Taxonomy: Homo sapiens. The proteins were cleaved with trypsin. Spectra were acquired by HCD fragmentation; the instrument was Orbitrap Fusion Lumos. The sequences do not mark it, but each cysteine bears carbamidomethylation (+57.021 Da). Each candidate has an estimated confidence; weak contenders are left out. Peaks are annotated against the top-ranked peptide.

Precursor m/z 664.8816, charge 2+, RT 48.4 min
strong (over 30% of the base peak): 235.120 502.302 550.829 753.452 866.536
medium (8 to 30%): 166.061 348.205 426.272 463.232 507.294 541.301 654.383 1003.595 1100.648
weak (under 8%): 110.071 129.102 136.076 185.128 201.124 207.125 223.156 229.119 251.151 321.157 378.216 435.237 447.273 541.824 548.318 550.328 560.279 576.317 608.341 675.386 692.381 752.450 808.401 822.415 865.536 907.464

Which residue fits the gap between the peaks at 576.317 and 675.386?
With a residue mass of 99.068, valine (V) matches the gap of 99.069.

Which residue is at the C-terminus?
Arginine, symbol R.

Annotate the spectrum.
  185.128 y1
  426.272 y3
  541.301 y4
  654.383 y5
  753.452 y6
  866.536 y7
  1003.595 y8
  502.302 y8²⁺
  1100.648 y9
  550.829 y9²⁺
  608.341 y10²⁺
  229.119 b2
  463.232 b4
  576.317 b5
  675.386 b6
  541.824 y9-H2O²⁺
  201.124 a2
  435.237 a4
  548.318 a5
  207.125 internal PH-CO
  223.156 internal HL-CO
  235.120 internal PH
  251.151 internal HL
  348.205 internal PHL
  447.273 internal PHLV
  110.071 immonium H

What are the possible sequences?
LDPHLVLDQLR[+10.0083]
How sure: 0.99
Other candidates: none in contention

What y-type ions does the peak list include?
y1, y3, y4, y5, y6, y7, y8, y9 and y10.

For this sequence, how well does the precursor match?
m/z (calc) = 664.8817; error = -0.1 ppm.

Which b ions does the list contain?
b2, b4, b5 and b6.